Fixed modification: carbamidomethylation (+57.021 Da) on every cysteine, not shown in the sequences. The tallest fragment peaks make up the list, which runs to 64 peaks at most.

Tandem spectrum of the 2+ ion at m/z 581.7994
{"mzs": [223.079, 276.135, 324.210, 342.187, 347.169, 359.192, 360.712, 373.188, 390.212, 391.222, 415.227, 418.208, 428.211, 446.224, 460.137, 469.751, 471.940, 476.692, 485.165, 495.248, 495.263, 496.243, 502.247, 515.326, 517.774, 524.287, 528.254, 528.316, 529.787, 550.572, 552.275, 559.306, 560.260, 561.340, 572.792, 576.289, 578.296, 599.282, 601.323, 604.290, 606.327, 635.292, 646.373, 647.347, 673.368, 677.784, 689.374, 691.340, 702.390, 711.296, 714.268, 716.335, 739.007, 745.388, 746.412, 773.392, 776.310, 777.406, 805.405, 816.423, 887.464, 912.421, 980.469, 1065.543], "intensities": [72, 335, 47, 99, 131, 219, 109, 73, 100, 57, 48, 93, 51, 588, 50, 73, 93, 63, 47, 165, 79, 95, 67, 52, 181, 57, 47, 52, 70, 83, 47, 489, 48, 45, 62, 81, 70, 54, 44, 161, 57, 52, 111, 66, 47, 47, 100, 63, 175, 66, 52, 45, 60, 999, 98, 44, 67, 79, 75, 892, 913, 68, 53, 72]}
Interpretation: AGFAAWISPDK
Match confidence: high
Modified residues: none | Theoretical neutral mass: 1161.5819 Da | Precursor error: +2.1 ppm | From protein: Zn-dependent protease TldD (CCNA_03522, A0A0H3CDI5) | Protein positions: 208-218 | Taxon: Caulobacter vibrioides | Residues the ladder does not order: A1-G2, P9-K11
Fragment ions:
276.135	b3
347.169	b4
359.192	y3
390.212	a5
418.208	b5
428.211	y4-H2O
446.224	y4
517.774	y9^2+
559.306	y5
572.792	p-H2O^2+
576.289	a6
604.290	b6
745.388	y6
816.423	y7
887.464	y8

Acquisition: Origin (species): Caulobacter vibrioides NA1000. Conditions of this sample: strain: NA1000; medium: PYE. The digestion used trypsin. The mass spectrometer was timsTOF Pro.